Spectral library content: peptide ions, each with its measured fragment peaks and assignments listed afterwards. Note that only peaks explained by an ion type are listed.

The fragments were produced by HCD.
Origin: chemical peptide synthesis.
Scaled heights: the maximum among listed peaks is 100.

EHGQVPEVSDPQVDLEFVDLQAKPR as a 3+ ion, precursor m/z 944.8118
picco 110.071: 14 H immonium
picco 120.081: 13 F immonium
picco 175.119: 14 y1
picco 186.088: 12 GQ internal
picco 198.124: 13 PQ-CO internal
picco 199.108: 20 PE-CO internal
picco 200.139: 9 AK internal
picco 201.124: 17 EV-CO internal
picco 226.119: 86 PQ internal
picco 227.102: 64 PE internal
picco 229.118: 13 EV internal
picco 243.133: 8 LE internal
picco 249.098: 60 b2-H2O
picco 255.145: 12 y2-NH3
picco 267.109: 72 b2
picco 272.172: 50 y2
picco 306.119: 25 b3-H2O
picco 323.146: 41 HGQ internal
picco 324.129: 31 b3
picco 325.188: 19 QVP internal
picco 326.171: 31 VPE internal
picco 358.161: 10 DLE internal
picco 362.172: 10 FVD internal
picco 400.267: 17 y3
picco 422.213: 13 HGQV internal
picco 434.178: 78 b4-H2O
picco 440.214: 57 DPQV internal
picco 452.189: 66 b4
picco 471.304: 27 y4
picco 523.262: 27 a5
picco 528.230: 54 PEVSD internal
picco 533.247: 48 b5-H2O
picco 551.258: 93 b5
picco 599.363: 21 y5
picco 695.422: 8 y6-NH3
picco 712.448: 100 y6
picco 777.354: 19 b7
picco 827.475: 45 y7
picco 876.424: 13 b8
picco 926.542: 35 y8
picco 1060.468: 9 b10-H2O
picco 1073.612: 50 y9
picco 1078.481: 19 b10
picco 1202.654: 32 y10
picco 1315.741: 24 y11
picco 1430.767: 32 y12
picco 1529.846: 13 y13
picco 1754.952: 13 y15
Match probability: 99%

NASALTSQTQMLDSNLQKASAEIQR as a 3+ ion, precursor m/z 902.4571
picco 101.070: 12 Q immonium
picco 131.081: 10 AS-CO internal
picco 141.066: 23 AS-H2O internal
picco 158.093: 74 a2
picco 159.076: 15 AS internal
picco 169.061: 27 b2-NH3
picco 175.119: 42 y1
picco 186.087: 100 b2
picco 202.081: 9 SN internal
picco 212.103: 33 QT-H2O internal
picco 215.139: 19 LT internal
picco 216.098: 27 SQ internal
picco 230.113: 47 QT internal
picco 245.127: 9 a3
picco 255.109: 98 b3-H2O
picco 273.119: 19 b3
picco 299.136: 21 TSQ-H2O internal
picco 303.176: 16 y2
picco 317.145: 13 TSQ internal
picco 326.146: 60 b4-H2O
picco 344.159: 18 b4
picco 358.172: 10 QTQ internal
picco 361.155: 17 TQM internal
picco 416.261: 32 y3
picco 430.191: 10 LDSN internal
picco 545.299: 14 y4
picco 616.346: 19 y5
picco 703.376: 67 y6
picco 774.410: 94 y7
picco 1013.534: 15 y9-NH3
picco 1030.561: 47 y9
picco 1143.662: 23 y10
picco 1257.696: 19 y11
picco 1344.726: 41 y12
picco 1442.733: 9 y13-NH3
picco 1459.750: 37 y13
picco 1572.832: 22 y14
picco 1703.879: 16 y15
Match probability: 99%

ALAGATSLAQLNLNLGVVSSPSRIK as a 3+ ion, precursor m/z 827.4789
picco 129.065: 8 AG internal
picco 129.102: 27 y1-H2O
picco 147.112: 9 y1
picco 157.134: 100 a2
picco 173.128: 10 SL-CO internal
picco 183.112: 8 SL-H2O internal
picco 185.128: 59 b2
picco 187.108: 20 VS internal
picco 200.103: 33 AQ internal
picco 200.138: 14 y3-NH3++
picco 201.123: 17 SL internal
picco 212.102: 9 GAT-H2O internal
picco 228.134: 28 LN internal
picco 230.113: 8 GAT internal
picco 242.149: 15 QL internal
picco 256.165: 10 b3
picco 313.188: 21 b4
picco 384.223: 12 b5
picco 554.294: 8 b7-H2O
picco 583.353: 12 y5-NH3
picco 600.386: 29 y5
picco 687.423: 20 y6
picco 757.419: 12 y7-NH3
picco 774.448: 42 y7
picco 873.517: 43 y8
picco 972.576: 12 y9
picco 1029.607: 65 y10
picco 1142.696: 25 y11
picco 1256.729: 37 y12
picco 1369.813: 15 y13
picco 1466.832: 8 y14-NH3
picco 1483.869: 22 y14
picco 1596.955: 15 y15
Match probability: 99%

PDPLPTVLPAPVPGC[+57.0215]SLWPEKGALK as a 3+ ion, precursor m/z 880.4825
picco 129.103: 9 y1-H2O
picco 141.102: 8 PA-CO internal
picco 147.113: 8 y1
picco 159.092: 10 W immonium
picco 169.098: 15 PA internal
picco 169.134: 20 PV-CO internal
picco 181.097: 13 PT-H2O internal
picco 183.149: 33 PL-CO internal
picco 185.092: 11 a2
picco 197.129: 10 PV internal
picco 199.108: 12 PT internal
picco 211.144: 18 PL internal
picco 213.087: 59 b2
picco 266.150: 13 PAP internal
picco 280.166: 36 PTV-H2O internal
picco 298.176: 43 PTV internal
picco 310.140: 44 b3
picco 315.112: 17 PGC[+57.0215] internal
picco 355.198: 10 PEK internal
picco 365.218: 24 PAPV internal
picco 388.255: 15 y4
picco 395.229: 28 a4
picco 402.143: 9 PGC[+57.0215]S internal
picco 411.260: 25 LPTV internal
picco 423.224: 34 b4
picco 483.258: 8 PEKGA internal
picco 508.314: 13 PLPTV internal
picco 515.228: 11 PGC[+57.0215]SL internal
picco 516.350: 16 y5
picco 579.350: 10 PTVLPA internal
picco 596.342: 19 PEKGAL internal
picco 701.307: 17 PGC[+57.0215]SLW internal
picco 702.386: 7 b7-H2O
picco 720.394: 21 b7
picco 721.877: 56 y13++
picco 742.447: 100 y7
picco 815.472: 6 b8-H2O
picco 819.936: 8 y15++
picco 820.438: 12 y15++ iso1
picco 833.477: 27 b8
picco 903.982: 19 y17++
picco 928.531: 31 y8
picco 960.530: 7 y18++
picco 1001.567: 25 b10
picco 1041.613: 6 y9
picco 1128.648: 10 y10
picco 1197.695: 9 b12
picco 1345.688: 7 y12
picco 1442.747: 51 y13
picco 1638.869: 10 y15
picco 1806.970: 10 y17
Match probability: 99%